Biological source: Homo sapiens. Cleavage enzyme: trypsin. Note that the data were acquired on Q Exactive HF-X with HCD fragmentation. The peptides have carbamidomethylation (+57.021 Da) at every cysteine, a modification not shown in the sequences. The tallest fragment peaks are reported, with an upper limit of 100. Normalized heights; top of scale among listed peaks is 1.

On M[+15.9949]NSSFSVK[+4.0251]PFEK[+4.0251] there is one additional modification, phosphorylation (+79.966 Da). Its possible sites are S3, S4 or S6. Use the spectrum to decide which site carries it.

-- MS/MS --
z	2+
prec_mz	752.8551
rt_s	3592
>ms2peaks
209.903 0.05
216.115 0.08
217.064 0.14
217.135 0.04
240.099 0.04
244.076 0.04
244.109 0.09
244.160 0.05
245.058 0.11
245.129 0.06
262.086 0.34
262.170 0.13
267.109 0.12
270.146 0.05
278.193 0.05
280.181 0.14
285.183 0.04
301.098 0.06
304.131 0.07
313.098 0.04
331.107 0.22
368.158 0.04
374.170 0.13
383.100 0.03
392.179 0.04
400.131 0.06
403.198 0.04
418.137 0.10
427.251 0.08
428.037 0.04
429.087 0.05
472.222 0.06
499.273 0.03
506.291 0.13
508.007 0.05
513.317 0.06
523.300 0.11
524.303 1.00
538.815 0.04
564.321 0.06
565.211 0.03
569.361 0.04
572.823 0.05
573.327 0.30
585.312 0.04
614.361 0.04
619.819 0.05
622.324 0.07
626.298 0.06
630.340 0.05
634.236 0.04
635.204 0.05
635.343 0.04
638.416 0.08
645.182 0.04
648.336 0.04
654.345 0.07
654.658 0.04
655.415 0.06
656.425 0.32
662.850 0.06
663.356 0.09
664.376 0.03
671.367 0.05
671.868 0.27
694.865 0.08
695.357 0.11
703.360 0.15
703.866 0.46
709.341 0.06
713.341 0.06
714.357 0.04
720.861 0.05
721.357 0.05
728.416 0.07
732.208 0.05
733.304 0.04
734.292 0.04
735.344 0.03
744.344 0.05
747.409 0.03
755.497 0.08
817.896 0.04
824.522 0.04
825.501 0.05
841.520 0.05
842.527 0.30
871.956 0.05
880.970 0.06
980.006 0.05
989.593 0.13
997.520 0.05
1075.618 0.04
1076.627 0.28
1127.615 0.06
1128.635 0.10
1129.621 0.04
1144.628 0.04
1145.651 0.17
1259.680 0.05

b3 at 429.087, y9²⁺ at 538.815 and y9 at 1076.627 will fit S3 but will not fit S4. Judged by y7 at 842.527, y8 at 989.593 and y9 at 1076.627, the fit is to S3 and not to S6. Modification site S3, peptide M[+15.9949]NS[+79.9663]SFSVK[+4.0251]PFEK[+4.0251].

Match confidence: 0.99
Peak annotations:
217.135  PF-CO internal
244.076  b2-H2O
245.058  b2-NH3
245.129  PF internal
262.086  b2
262.170  y2-H2O
280.181  y2
331.107  b3-H3PO4
374.170  PFE internal
418.137  b4-H3PO4
427.251  y3
429.087  b3
506.291  y4-H2O
524.303  y4
538.815  y9²⁺
565.211  b5-H3PO4
573.327  y10-H3PO4²⁺
622.324  y10²⁺
630.340  y11-H3PO4²⁺
638.416  y5-H2O
645.182  b5-H2O
656.425  y5
703.866  parent-H3PO4²⁺
720.861  parent-CH4SO²⁺
721.357  parent-CH4SO²⁺ M+1
732.208  b6-H2O
744.344  parent-NH3²⁺
755.497  y6
824.522  y7-H2O
825.501  y7-NH3
842.527  y7
989.593  y8
1076.627  y9
1145.651  y10-H3PO4
1259.680  y11-H3PO4